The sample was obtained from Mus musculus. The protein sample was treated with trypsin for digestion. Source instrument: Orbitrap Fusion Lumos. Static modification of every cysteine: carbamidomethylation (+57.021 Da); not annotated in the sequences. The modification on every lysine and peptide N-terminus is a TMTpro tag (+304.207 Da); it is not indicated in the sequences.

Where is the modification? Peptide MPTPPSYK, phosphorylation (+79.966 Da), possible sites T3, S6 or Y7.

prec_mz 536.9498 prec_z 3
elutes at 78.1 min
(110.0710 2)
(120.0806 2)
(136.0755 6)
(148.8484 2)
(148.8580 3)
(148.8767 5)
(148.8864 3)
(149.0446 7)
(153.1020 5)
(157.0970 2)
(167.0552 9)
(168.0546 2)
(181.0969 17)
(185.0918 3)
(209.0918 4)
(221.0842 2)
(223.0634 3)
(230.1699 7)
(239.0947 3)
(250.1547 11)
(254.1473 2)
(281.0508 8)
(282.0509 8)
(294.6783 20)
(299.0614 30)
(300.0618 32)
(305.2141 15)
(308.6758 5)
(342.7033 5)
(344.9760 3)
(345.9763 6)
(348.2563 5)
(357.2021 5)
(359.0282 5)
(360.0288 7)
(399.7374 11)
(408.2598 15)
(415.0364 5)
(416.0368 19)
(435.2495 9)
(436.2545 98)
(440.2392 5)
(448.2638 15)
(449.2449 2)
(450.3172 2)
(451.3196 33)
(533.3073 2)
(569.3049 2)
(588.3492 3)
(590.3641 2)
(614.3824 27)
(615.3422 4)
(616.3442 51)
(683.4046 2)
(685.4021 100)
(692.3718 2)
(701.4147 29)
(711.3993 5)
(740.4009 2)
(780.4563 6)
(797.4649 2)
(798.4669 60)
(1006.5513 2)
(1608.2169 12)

The modified site is T3, giving MPT[+79.9663]PPSYK. Ion(s) y5++ at 448.2638, y3 at 701.4147 and y4 at 798.4669: match for T3, no match for S6. The evidence from y2 at 614.3824, y3 at 701.4147 and y4 at 798.4669 fits T3 and not Y7.

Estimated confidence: 99%
Peaks accounted for: y1 451.32; y2 614.38; y3 701.41; y4 798.47; y4++ 399.74; y5++ 448.26; b1 436.25; b2 533.31; y3-H2O 683.40; y4-H2O 780.46; b3-H3PO4 616.34; a1 408.26; int(PS-CO) 157.10; int(PS) 185.09; immonium Y 136.08; whole tag 305.21